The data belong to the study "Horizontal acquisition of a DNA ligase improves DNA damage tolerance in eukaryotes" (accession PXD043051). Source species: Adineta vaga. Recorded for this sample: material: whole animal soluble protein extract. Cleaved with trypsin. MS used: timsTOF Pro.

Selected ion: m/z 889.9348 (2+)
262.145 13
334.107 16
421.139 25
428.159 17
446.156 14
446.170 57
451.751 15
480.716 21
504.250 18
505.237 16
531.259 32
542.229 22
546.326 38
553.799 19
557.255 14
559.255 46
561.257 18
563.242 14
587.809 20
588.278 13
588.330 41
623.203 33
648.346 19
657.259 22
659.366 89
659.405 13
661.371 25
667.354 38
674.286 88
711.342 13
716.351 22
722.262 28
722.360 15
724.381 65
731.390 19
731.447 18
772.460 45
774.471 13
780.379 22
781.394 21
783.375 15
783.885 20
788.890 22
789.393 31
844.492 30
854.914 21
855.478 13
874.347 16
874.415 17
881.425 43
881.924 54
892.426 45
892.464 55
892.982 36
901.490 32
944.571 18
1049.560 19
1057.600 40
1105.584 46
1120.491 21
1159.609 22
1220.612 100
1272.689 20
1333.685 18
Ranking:
* AMENLN(deam)GFELAGRPMK (very high, 99%)
Mods: deamidation on N6
Elemental formula: C76H123N21O24S2
Calculated monoisotopic mass: 1777.8491 Da
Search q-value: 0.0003
Order taken from the database: A1-M2, G7-F8, G12-K16
Labelled peaks: 1220.612 = y11; 659.366 = y6; 674.286 = b6; 724.381 = y13^2; 446.170 = b4; 881.924 = precursor-17^2 M+1; 559.255 = b5; 1105.584 = y10; 772.460 = y7; 881.425 = precursor-17^2; 588.330 = y5; 667.354 = y12^2; 901.490 = y8; 531.259 = a5; 789.393 = y14^2 M+1; 780.379 = y14-17^2; 542.229 = b5-17; 788.890 = y14^2; 657.259 = b6-17; 1120.491 = b10; 1333.685 = y12; 428.159 = b4-18